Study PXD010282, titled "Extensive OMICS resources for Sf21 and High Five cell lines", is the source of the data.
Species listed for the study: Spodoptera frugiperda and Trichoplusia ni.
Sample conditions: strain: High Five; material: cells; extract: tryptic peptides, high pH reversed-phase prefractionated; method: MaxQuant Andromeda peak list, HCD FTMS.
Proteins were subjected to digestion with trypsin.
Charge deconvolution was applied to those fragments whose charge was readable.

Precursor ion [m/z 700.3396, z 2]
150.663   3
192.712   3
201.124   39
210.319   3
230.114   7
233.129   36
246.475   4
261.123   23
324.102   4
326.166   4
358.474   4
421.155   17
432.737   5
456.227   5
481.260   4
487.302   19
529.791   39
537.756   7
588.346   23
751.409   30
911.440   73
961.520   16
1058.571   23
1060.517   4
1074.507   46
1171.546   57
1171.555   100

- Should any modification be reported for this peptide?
  Yes, it bears carbamidomethylation on C5.

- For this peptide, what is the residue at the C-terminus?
  Lysine, written K.

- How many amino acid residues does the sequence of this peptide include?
  Its length is 11 residues.

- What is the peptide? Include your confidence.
  DIPYC(cam)YTPSRK
Conf.: confident, 99%
Other contenders: n/a

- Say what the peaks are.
  201.124,a2
233.129,internal-PY-CO
261.123,internal-PY
324.102,internal-YC(cam)
421.155,internal-PYC(cam)
456.227,y7++
487.302,y4
537.756,y8++
588.346,y5
751.409,y6
911.440,y7
1074.507,y8
1171.555,y9

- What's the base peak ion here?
  It is y9 at m/z 1171.555: the last 9 residues (PYCYTPSRK), charge 1+.

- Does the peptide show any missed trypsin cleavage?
  1; cleavage was missed after R10.